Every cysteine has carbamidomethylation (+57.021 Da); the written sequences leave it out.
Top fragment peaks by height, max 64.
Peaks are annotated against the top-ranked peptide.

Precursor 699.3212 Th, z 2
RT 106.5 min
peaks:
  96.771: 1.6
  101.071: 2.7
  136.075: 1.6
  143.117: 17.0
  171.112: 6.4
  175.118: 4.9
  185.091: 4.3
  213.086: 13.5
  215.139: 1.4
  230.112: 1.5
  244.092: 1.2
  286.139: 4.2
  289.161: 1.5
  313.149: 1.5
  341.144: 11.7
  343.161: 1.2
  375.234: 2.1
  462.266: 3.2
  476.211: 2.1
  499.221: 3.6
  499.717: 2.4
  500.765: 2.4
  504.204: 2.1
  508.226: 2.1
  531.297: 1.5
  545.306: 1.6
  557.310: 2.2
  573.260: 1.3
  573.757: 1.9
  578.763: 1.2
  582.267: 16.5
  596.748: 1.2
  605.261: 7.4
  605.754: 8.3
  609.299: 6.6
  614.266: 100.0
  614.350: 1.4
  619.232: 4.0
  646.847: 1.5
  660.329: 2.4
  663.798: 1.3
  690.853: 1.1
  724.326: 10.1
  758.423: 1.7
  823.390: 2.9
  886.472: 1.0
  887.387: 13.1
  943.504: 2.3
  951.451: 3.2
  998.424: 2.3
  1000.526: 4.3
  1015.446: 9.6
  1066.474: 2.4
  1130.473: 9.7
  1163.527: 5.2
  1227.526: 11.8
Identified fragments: {"imm. Q": 101.071, "imm. Y": 136.075, "a2": 143.117, "b2": 171.112, "y1": 175.118, "int PD-28": 185.091, "int PD": 213.086, "int DQ": 244.092, "int PDQ": 341.144, "y3": 375.234, "y4": 462.266, "y8-18(2+)": 499.221, "y8-17(2+)": 499.717, "int PDQY": 504.204, "y8(2+)": 508.226, "y10-64(2+)": 582.267, "y10-18(2+)": 605.261, "y10-17(2+)": 605.754, "y5": 609.299, "y10(2+)": 614.266, "int PDQYD": 619.232, "y6-64": 660.329, "y11(2+)": 663.798, "y6": 724.326, "y7-64": 823.390, "y7": 887.387, "y8-64": 951.451, "y8-17": 998.424, "y8": 1015.446, "y9-64": 1066.474, "y9": 1130.473, "y10-64": 1163.527, "y10": 1227.526}
Match: AVPDQYDM(ox)SSLR
Confidence in the match: 0.99
Competing matches: none
PTMs: oxidation on M8
Elemental formula: C58H92N16O22S
Monoisotopic mass: 1396.6293 Da
Precursor error: -1.0 ppm
Matched intensity: 88%
Bond coverage: 10 of 11
Precursor neutral mass: 1396.628 Da

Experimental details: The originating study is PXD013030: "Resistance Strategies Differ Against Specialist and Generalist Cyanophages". The digest was prepared with trypsin. Acquired on Q Exactive with HCD.